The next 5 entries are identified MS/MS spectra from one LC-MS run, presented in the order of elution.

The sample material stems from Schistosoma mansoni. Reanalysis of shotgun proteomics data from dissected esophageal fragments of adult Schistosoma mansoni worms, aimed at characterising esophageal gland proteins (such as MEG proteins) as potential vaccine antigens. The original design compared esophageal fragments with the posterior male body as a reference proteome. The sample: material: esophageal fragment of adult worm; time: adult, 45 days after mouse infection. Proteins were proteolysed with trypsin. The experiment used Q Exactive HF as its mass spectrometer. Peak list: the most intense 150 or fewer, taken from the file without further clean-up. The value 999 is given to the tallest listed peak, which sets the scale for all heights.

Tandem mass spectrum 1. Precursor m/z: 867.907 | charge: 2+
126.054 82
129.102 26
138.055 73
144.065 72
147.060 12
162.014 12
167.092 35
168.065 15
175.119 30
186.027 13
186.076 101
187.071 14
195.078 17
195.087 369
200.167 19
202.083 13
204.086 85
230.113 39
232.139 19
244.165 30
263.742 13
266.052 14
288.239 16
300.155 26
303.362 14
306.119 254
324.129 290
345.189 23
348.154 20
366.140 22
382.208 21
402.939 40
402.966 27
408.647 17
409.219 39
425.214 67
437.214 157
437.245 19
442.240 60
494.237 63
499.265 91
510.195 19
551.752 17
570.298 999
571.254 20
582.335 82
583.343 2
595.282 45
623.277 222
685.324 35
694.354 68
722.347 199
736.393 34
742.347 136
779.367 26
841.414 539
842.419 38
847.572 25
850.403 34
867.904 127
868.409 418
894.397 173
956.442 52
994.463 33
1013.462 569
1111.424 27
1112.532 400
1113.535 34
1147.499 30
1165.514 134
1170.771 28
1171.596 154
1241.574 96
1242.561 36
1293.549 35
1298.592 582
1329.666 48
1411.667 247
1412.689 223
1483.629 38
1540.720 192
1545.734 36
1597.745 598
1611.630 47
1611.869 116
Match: HGELGEVGDVGDAGPP[+15.9949]GR (0.90)
Chemical formula: C71H111N23O28
Calculated mass: 1733.7969 Da
Share of listed intensity explained: 75%
Bonds covered: 17 of 17
Matched peaks: {"175.119": "y1", "232.139": "y2", "345.189": "y3", "442.240": "y4", "499.265": "y5", "570.298": "y6", "685.324": "y7", "742.347": "y8", "841.414": "y9", "956.442": "y10", "1013.462": "y11", "1112.532": "y12", "1241.574": "y13", "1298.592": "y14", "1411.667": "y15", "1540.720": "y16", "1597.745": "y17", "195.087": "b2", "324.129": "b3", "437.214": "b4", "494.237": "b5", "623.277": "b6", "722.347": "b7", "779.367": "b8", "894.397": "b9", "1165.514": "b12", "425.214": "y4-17", "306.119": "b3-18", "1147.499": "b12-18", "167.092": "a2", "409.219": "a4", "595.282": "a6", "694.354": "a7", "867.904": "precursor^2", "187.071": "int. GE", "300.155": "int. GEL", "842.419": "y9+i", "1113.535": "y12+i"}

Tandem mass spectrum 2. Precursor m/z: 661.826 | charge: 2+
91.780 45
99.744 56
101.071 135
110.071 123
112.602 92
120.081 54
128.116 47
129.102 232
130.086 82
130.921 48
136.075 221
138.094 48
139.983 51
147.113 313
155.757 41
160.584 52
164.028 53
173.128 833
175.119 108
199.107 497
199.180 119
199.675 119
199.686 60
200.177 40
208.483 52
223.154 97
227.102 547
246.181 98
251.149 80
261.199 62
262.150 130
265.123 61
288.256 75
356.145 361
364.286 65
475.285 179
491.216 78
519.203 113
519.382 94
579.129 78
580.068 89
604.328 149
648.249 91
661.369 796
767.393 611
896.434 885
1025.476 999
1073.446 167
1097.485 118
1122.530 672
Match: SLPEEYETQVK (0.99)
Chemical formula: C58H91N13O22
Calculated mass: 1321.6402 Da
Share of listed intensity explained: 68%
Bonds covered: 8 of 10
Cleavage: one end was not made by the enzyme
Matched peaks: {"147.113": "y1", "246.181": "y2", "475.285": "y4", "604.328": "y5", "767.393": "y6", "896.434": "y7", "1025.476": "y8", "1122.530": "y9", "129.102": "y1-18", "130.086": "y1-17", "173.128": "a2", "199.107": "int. PE-28", "227.102": "int. PE", "356.145": "int. PEE", "648.249": "int. PEEYE", "101.071": "immonium Q", "136.075": "immonium Y"}

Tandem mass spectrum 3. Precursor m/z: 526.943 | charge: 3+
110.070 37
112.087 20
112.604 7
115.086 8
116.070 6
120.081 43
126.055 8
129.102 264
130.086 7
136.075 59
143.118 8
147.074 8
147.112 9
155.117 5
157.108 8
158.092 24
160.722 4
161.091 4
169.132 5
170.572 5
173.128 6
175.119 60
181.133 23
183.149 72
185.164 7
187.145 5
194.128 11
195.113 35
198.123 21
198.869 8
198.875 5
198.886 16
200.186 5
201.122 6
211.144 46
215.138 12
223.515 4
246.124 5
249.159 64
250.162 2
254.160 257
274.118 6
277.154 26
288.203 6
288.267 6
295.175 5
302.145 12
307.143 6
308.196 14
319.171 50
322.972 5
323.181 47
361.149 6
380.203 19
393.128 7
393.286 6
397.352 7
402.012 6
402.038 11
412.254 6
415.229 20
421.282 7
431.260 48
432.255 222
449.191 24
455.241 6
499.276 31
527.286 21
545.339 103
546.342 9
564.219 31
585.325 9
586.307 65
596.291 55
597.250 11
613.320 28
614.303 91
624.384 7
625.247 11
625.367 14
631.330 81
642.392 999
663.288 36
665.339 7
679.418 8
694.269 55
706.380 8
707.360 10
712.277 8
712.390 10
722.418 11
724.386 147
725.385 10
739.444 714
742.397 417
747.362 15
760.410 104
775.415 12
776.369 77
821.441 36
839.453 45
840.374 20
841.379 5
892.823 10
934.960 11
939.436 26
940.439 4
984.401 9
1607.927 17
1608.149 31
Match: RPS[+79.9663]GFSKPPIIGSR (0.98)
Chemical formula: C67H112N21O21P
Calculated mass: 1577.8079 Da
Share of listed intensity explained: 67%
Bonds covered: 9 of 13
Matched peaks: {"175.119": "y1", "319.171": "y3", "432.255": "y4", "545.339": "y5", "642.392": "y6", "739.444": "y7", "254.160": "b2", "625.247": "b5", "712.277": "b6", "840.374": "b7", "157.108": "y1-18", "158.092": "y1-17", "302.145": "y3-17", "415.229": "y4-17", "624.384": "y6-18", "625.367": "y6-17", "722.418": "y7-17", "323.181": "b3-98", "380.203": "b4-98", "614.303": "b6-98", "694.269": "b6-18", "742.397": "b7-98", "839.453": "b8-98", "597.250": "a5", "183.149": "int. PI-28", "195.113": "int. PP", "211.144": "int. PI", "308.196": "int. PPI", "421.282": "int. PPII", "112.087": "immonium R-17", "120.081": "immonium F", "546.342": "y5+i", "841.379": "b7+i"}

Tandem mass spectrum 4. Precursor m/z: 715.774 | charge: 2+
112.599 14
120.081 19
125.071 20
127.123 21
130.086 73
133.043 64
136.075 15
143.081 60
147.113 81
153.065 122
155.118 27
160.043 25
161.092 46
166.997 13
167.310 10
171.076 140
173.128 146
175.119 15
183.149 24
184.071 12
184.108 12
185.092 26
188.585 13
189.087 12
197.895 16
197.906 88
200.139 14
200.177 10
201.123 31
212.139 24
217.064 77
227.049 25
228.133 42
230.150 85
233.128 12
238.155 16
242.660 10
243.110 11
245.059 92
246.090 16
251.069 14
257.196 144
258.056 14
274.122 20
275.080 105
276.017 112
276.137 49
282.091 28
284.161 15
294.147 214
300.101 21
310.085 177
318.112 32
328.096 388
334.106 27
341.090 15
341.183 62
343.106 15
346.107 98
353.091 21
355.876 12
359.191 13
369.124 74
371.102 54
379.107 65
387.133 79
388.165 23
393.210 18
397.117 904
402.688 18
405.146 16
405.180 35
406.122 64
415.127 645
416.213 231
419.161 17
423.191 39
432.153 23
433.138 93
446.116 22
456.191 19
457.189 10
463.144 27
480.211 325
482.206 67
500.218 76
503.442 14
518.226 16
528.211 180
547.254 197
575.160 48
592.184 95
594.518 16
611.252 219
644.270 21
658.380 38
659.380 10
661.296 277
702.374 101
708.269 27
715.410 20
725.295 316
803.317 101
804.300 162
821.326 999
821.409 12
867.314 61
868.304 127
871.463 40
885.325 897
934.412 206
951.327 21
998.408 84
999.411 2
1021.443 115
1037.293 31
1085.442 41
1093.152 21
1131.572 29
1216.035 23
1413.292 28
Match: C[+39.9949]TTSIC[+57.0215]NMGEM[+15.9949]K (0.90)
Calculated mass: 1429.5346 Da
Share of listed intensity explained: 67%
Bonds covered: 11 of 11
Matched peaks: {"147.113": "y1", "294.147": "y2", "423.191": "y3", "480.211": "y4", "611.252": "y5", "725.295": "y6", "885.325": "y7", "998.408": "y8", "1085.442": "y9", "644.270": "y11^2", "245.059": "b2", "346.107": "b3", "433.138": "b4", "951.327": "b8", "130.086": "y1-17", "230.150": "y2-64", "276.137": "y2-18", "359.191": "y3-64", "405.180": "y3-18", "416.213": "y4-64", "547.254": "y5-64", "661.296": "y6-64", "708.269": "y6-17", "821.326": "y7-64", "867.314": "y7-18", "868.304": "y7-17", "934.412": "y8-64", "1021.443": "y9-64", "227.049": "b2-18", "328.096": "b3-18", "415.127": "b4-18", "528.211": "b5-18", "217.064": "a2", "318.112": "a3", "405.146": "a4", "161.092": "int. TS-28", "171.076": "int. TS-18", "173.128": "int. SI-28", "189.087": "int. TS", "201.123": "int. SI", "246.090": "int. NM", "274.122": "int. IC[+57.0215]", "275.080": "int. C[+57.0215]N", "334.106": "int. GEM[+15.9949]", "388.165": "int. IC[+57.0215]N", "406.122": "int. C[+57.0215]NM", "432.153": "int. NMGE", "463.144": "int. C[+57.0215]NMG", "133.043": "immonium C(cam)", "999.411": "y8+i"}

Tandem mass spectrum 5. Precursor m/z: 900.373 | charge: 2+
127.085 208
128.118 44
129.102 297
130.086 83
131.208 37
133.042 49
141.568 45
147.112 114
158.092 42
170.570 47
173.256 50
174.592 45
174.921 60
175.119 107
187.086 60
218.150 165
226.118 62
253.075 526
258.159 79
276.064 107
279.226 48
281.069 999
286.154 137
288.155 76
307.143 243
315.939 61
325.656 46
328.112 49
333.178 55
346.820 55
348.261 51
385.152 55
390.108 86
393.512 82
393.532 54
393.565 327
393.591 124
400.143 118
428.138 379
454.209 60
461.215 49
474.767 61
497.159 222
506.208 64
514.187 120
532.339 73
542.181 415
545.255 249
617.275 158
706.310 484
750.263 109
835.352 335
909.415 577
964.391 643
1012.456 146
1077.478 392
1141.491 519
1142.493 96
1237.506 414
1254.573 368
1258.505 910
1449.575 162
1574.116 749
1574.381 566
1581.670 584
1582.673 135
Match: VWEM[+15.9949]C[+57.0215]IEEGC[+57.0215]WQR with an M+1 precursor (0.99)
Chemical formula: C76H111N21O24S3
Calculated mass: 1797.7273 Da
Share of listed intensity explained: 19%
Bonds covered: 7 of 12
Matched peaks: {"175.119": "y1", "706.310": "y5", "1077.478": "y8", "1237.506": "y9", "286.154": "b2", "835.352": "b6", "964.391": "b7", "158.092": "y1-17", "258.159": "a2", "133.042": "immonium C(cam)"}